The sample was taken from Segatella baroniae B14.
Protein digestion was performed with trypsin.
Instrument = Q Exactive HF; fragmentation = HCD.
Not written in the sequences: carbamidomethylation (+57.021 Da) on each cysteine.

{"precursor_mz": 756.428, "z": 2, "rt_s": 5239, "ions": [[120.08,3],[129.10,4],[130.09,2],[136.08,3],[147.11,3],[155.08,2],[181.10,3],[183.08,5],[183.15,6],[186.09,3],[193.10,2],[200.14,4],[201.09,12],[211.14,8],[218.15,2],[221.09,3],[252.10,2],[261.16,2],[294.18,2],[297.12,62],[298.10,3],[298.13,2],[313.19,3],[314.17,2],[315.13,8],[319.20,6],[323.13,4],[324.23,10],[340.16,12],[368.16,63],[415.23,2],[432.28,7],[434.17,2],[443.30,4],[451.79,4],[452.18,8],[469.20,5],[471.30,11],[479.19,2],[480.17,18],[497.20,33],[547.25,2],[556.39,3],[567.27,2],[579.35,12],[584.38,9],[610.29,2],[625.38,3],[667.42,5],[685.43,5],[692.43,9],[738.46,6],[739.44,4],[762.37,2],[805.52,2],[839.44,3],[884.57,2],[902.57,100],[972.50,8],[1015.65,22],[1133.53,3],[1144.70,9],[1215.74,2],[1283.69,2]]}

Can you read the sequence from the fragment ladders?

Precursor m/z 756.428, charge 2+, neutral mass 1510.841 Da.

With water plus a proton (19.018) as the starting point, the y ladder from the C-terminus reads:
y1 147.11: +128.09 = K
y2 218.15: +71.04 = A
y3 319.20: +101.05 = T
y4 432.28: +113.08 = L/I
y5 579.35: +147.07 = F
y6 692.43: +113.08 = L/I
y7 805.52: +113.09 = L/I
y8 902.57: +97.05 = P
y9 1015.65: +113.08 = L/I
y10 1144.70: +129.05 = E
y11 1215.74: +71.04 = A
MH+ - last y ion: 296.11 = a gap that this step does not resolve

b ions read from the N-terminal end; the starting point is a proton (1.007):
b? 183.08: +182.07 = a gap that this step does not resolve
b? 297.12: +114.04 = N
b? 368.16: +71.04 = A
b? 497.20: +129.04 = E
b? 610.29: +113.09 = L/I

What the steps support is [gap 182.07]NAELPLLFLTAK; they leave the rest open. Read L as L or I.

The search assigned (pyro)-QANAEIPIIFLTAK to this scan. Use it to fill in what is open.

- (pyro)-QA: calculated 182.069, observed 182.07
Total: 1510.840 Da calculated, 1510.841 Da from the precursor.

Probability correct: 99%
Annotation: 120.08 is Imm-F; 129.10 is y(1)-H2O; 130.09 is y(1)-NH3; 147.11 is y(1); 155.08 is a(2); 183.08 is b(2); 183.15 is int(IP-CO); 186.09 is int(AN); 200.14 is y(2)-H2O; 201.09 is int(AE); 211.14 is int(IP); 218.15 is y(2); 261.16 is int(IF); 297.12 is b(3); 314.17 is int(AEI); 315.13 is int(NAE); 319.20 is y(3); 324.23 is int(IPI); 340.16 is a(4); 368.16 is b(4); 432.28 is y(4); 451.79 is y(8)++; 469.20 is a(5); 471.30 is int(PIIF); 479.19 is b(5)-H2O; 480.17 is b(5)-NH3; 497.20 is b(5); 579.35 is y(5); 584.38 is int(PIIFL); 610.29 is b(6); 685.43 is int(PIIFLT); 692.43 is y(6); 805.52 is y(7); 884.57 is y(8)-H2O; 902.57 is y(8); 1015.65 is y(9); 1144.70 is y(10); 1215.74 is y(11)